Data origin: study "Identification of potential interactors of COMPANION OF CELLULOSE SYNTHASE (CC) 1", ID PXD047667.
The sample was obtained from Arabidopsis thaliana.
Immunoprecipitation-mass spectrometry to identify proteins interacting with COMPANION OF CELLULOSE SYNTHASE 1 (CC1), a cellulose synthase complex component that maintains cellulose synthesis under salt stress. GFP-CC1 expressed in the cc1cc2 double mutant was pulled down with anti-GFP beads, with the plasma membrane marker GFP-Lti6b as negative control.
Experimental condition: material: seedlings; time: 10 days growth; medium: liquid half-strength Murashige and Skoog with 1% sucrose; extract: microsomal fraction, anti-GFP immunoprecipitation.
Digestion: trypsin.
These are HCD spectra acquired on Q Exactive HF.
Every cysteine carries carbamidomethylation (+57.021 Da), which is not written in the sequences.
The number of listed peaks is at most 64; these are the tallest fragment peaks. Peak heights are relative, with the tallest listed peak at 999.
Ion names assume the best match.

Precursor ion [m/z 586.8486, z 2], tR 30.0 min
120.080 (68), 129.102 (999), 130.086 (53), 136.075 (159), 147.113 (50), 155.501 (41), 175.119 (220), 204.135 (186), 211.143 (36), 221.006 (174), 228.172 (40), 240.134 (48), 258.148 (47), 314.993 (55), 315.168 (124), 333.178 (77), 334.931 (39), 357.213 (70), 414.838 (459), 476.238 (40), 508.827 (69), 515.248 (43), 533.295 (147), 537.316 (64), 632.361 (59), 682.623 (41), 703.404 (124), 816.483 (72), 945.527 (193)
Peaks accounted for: 129.102 -> y1-H2O, 130.086 -> y1-NH3, 147.113 -> y1, 204.135 -> y2, 211.143 -> b2-NH3, 228.172 -> b2, 258.148 -> y5-H2O 2+, 315.168 -> y3-H2O, 333.178 -> y3, 357.213 -> b3, 533.295 -> y5, 537.316 -> y10 2+, 632.361 -> y6, 703.404 -> y7, 816.483 -> y8, 945.527 -> y9
Peptide matches:
#1 VKELAVSIEGK [0.99]
Mods: none
Formula: C52H93N13O17
Calculated monoisotopic mass: 1171.6812 Da
Precursor mass error: +1.2 ppm
Share of listed intensity explained: 62%
Observed mass: 1171.683 Da
Stretches of unproven order: S7-I8